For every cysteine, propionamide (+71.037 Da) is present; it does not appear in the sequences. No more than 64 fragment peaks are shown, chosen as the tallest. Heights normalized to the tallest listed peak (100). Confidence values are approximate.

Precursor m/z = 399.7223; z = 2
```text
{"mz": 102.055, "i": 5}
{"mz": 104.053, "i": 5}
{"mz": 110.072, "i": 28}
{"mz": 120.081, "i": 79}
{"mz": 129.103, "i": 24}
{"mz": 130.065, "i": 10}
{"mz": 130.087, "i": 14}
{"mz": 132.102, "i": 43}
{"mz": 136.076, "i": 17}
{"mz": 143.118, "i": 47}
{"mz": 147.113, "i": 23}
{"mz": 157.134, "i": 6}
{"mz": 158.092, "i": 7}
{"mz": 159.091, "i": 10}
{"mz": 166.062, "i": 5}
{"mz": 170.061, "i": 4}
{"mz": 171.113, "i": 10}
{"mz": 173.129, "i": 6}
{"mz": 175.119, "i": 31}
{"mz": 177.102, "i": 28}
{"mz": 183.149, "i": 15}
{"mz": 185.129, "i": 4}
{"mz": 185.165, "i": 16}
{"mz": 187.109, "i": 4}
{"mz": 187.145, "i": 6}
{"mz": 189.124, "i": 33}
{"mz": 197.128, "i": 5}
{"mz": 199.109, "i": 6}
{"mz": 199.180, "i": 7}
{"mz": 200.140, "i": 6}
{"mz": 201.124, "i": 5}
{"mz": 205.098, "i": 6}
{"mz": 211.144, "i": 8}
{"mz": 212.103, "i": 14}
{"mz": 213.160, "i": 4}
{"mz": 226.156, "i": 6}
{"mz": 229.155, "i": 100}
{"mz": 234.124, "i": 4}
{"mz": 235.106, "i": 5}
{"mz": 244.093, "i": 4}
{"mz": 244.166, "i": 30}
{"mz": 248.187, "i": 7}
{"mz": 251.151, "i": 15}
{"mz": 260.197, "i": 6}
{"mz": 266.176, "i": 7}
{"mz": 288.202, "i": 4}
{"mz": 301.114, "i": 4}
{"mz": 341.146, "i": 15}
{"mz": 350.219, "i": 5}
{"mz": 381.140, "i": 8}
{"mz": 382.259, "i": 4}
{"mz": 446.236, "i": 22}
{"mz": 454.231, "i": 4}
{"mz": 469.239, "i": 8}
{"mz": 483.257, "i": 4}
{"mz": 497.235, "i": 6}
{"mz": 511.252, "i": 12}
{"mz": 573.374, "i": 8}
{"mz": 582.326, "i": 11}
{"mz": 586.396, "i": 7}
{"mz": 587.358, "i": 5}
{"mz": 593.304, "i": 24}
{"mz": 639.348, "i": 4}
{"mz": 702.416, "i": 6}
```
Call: LPNEGVGL - 70%; anything else - 30%
Neutral mass: 797.430 Da
Annotated peaks:
mz,ion
102.055,imm. E
132.102,y1
171.113,y2-H2O
183.149,a2
189.124,y2
211.144,b2
454.231,b4
483.257,a5
511.252,b5

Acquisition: The proteins had been digested by trypsin. Run on Q Exactive.